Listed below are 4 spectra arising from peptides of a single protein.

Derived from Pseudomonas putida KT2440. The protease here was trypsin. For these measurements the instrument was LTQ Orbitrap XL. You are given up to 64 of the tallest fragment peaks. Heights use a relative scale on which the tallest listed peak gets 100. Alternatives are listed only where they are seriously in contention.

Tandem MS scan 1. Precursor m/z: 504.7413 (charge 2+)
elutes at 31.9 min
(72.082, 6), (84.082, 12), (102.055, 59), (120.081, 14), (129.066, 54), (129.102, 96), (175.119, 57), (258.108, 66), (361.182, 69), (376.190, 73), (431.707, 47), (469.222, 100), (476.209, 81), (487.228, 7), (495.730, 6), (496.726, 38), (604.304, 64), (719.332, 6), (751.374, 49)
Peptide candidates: {"AGEFKDGER": "very high"}
Identified fragments:
- y8++, 469.222
- y4+, 476.209
- y6++, 376.190
- y3+, 361.182
- b3+, 258.108
- y5+, 604.304
- Imm-E, 102.055
- y1+, 175.119
- b2+, 129.066
- y6+, 751.374
- y7-H2O++, 431.707
- Imm-F, 120.081
- Imm-K-NH3, 84.082
- precursor-H2O++, 495.730

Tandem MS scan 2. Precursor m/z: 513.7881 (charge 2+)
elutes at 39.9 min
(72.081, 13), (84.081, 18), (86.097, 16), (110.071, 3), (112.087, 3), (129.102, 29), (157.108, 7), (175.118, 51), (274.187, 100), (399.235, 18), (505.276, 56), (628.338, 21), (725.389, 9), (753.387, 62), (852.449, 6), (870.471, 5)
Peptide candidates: {"RLEPAGEVR": "very high"}
Identified fragments:
- y2+, 274.187
- b7+, 753.387
- precursor-NH3++, 505.276
- y1+, 175.118
- y6+, 628.338
- b3+, 399.235
- Imm-L/I, 86.097
- Imm-V, 72.081
- a7+, 725.389
- y1-H2O+, 157.108
- b8+, 852.449
- y8+, 870.471
- Imm-R-NH3, 112.087

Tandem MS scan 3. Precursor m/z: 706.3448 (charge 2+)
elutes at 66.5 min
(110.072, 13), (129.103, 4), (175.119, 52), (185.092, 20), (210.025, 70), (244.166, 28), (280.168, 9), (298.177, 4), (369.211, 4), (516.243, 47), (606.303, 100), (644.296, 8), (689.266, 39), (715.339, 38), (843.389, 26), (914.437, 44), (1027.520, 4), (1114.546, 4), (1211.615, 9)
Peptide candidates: {"AEPSLAQAQPEDR": "very high"}
Identified fragments:
- y11++, 606.303
- y1+, 175.119
- y4+, 516.243
- y8+, 914.437
- y6+, 715.339
- y7+, 843.389
- int(PS), 185.092
- y11+, 1211.615
- int(PSL-H2O), 280.168
- y5+, 644.296
- y10+, 1114.546
- y9+, 1027.520
- int(PSL), 298.177
- int(PSLA), 369.211

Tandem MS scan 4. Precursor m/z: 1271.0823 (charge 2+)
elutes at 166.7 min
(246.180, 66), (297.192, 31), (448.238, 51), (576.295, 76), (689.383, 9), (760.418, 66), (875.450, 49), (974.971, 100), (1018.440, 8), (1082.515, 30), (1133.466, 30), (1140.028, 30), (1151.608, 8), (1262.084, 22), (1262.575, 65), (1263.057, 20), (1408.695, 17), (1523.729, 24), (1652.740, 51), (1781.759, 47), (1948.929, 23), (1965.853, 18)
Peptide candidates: {"FDDTNPAKEDQEYIDAIQSDVK": "very high"}
Identified fragments:
- y17++, 974.971
- y5+, 576.295
- y7+, 760.418
- y2+, 246.180
- precursor-NH3++, 1262.575
- y14+, 1652.740
- y4+, 448.238
- y8+, 875.450
- b15+, 1781.759
- int(PAK), 297.192
- y19++, 1082.515
- b10+, 1133.466
- y20++, 1140.028
- y13+, 1523.729
- y17+, 1948.929
- precursor-H2O++, 1262.084
- b17+, 1965.853
- y12+, 1408.695
- y6+, 689.383
- y10+, 1151.608
- b9+, 1018.440

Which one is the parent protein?
Glutamine--tRNA ligase (glnS, Q88IU5).

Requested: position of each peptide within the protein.
FDDTNPAKEDQEYIDAIQSDVK (79-100), AGEFKDGER (176-184), RLEPAGEVR (416-424), AEPSLAQAQPEDR (520-532).

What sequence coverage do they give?
53 of 567 residues; coverage 9%.